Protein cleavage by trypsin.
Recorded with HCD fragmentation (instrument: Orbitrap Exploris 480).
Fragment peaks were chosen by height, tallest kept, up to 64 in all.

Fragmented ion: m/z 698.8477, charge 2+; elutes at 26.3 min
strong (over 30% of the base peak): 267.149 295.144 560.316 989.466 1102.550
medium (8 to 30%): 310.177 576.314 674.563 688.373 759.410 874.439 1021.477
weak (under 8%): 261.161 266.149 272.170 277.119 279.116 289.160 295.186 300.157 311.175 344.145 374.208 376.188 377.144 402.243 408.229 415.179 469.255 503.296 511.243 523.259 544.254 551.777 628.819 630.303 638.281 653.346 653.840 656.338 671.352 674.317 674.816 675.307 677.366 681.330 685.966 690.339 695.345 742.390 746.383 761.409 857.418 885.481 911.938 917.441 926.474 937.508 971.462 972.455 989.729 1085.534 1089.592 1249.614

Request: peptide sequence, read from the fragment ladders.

A precursor at m/z 698.8477 with charge 2+ means a neutral mass of 1395.681 Da.

Reading from the C-terminal end, the y series starts at water plus a proton (19.018):
y2 289.160: +270.142 = a gap, perhaps N + R
y3 402.243: +113.083 = L/I
y4 503.296: +101.053 = T
y5 560.316: +57.020 = G
y6 688.373: +128.057 = Q
y7 759.410: +71.037 = A
y8 874.439: +115.029 = D
y9 989.466: +115.027 = D
y10 1102.550: +113.084 = L/I
y11 1249.614: +147.064 = F
What is left from the last y ion to MH+: 147.07 = F

Series: b; read from: N-terminus; start: a proton (1.007):
b2 295.144: +294.137 = maybe F + F
b3 408.229: +113.085 = L/I
b4 523.259: +115.030 = D
b5 638.281: +115.022 = D

Putting the steps together: FFLDDAQGTL<270.142>. This is not a full sequence. L is written for L/I.

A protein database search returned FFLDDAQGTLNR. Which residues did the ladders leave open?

NR weighs 270.144, for the gap of 270.142.
Peptide mass: 1395.678 Da (calculated).

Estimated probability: 99%
Matched peaks:
- 289.160: y2
- 402.243: y3
- 503.296: y4
- 560.316: y5
- 688.373: y6
- 759.410: y7
- 874.439: y8
- 989.466: y9
- 1102.550: y10
- 551.777: y10++
- 1249.614: y11
- 295.144: b2
- 408.229: b3
- 523.259: b4
- 638.281: b5
- 671.352: y6-NH3
- 742.390: y7-NH3
- 857.418: y8-NH3
- 971.462: y9-H2O
- 1085.534: y10-NH3
- 267.149: a2
- 690.339: precursor-NH3++
- 261.161: FL internal
- 344.145: LDD internal
- 376.188: FLD internal
- 415.179: LDDA internal